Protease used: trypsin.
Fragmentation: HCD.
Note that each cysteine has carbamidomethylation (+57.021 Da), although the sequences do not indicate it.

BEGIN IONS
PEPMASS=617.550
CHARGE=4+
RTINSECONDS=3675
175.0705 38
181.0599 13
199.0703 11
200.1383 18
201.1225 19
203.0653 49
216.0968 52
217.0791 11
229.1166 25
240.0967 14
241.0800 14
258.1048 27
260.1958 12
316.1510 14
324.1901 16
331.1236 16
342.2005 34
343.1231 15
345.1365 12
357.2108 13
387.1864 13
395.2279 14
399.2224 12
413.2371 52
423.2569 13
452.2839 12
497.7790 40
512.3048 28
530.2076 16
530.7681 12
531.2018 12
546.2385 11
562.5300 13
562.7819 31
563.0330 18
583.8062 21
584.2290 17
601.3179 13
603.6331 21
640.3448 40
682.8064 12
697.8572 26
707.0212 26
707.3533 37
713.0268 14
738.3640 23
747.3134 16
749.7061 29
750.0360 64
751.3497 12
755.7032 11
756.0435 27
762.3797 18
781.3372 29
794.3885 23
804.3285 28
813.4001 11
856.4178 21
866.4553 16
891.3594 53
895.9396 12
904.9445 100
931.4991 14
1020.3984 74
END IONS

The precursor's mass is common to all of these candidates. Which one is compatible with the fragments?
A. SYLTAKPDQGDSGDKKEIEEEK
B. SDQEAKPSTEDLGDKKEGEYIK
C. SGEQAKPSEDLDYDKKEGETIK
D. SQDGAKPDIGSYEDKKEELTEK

Candidate B. Matched b and y ions per candidate: 0 for A, 17 for B, 1 for C and 3 for D.

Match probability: 0.99
Ion assignments:
ion	m/z
a2	175.0705
b2	203.0653
y2	260.1958
b3	331.1236
y3	423.2569
y8(2+)	497.7790
int PSTED	530.2076
b5	531.2018
y10(2+)	583.8062
y16(3+)	603.6331
y11(2+)	640.3448
y12(2+)	697.8572
y19(3+)	713.0268
y6	738.3640
y20(3+)	755.7032
y20(3+) iso1	756.0435
y13(2+)	762.3797
y15(2+)	856.4178
y7	866.4553
y16-H2O(2+)	895.9396
y16(2+)	904.9445